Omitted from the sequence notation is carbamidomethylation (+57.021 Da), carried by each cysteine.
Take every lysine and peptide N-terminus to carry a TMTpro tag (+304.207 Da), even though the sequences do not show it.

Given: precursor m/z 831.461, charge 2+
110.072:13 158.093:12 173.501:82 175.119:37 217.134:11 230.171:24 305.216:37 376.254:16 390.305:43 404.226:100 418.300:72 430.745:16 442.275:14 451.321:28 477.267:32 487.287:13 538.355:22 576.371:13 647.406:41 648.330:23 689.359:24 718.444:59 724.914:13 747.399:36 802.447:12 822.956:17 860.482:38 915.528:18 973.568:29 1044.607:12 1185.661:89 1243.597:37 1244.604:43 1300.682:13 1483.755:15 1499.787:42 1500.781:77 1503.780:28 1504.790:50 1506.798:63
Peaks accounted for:
  175.12 y1
  404.23 y4
  689.36 y7
  802.45 y8
  915.53 y9
  1185.66 y12
  1300.68 y13
  477.27 b2
  648.33 b4
  747.40 b5
  860.48 b6
  973.57 b7
  1044.61 b8
  158.09 y1-17
  822.96 prec-17^2
  305.22 intact tag
Putative peptide: GDGNVLIAVDTAGR (confidence 99%)
Chemical formula: C64[13C]7H121N19[15N]2O24
Protein match: Cleavage and polyadenylation specificity factor subunit 2 (Cpsf2, O35218)
Protein's organism: Mus musculus
Precursor neutral mass: 1660.907 Da
Order not fixed by the main ion series: G3-N4, V9-D10, T11-G13

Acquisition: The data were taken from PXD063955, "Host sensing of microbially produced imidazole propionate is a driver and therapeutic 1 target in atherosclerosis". The sample material stems from Mus musculus. Proteins were subjected to digestion with trypsin. These are HCD spectra acquired on Orbitrap Fusion.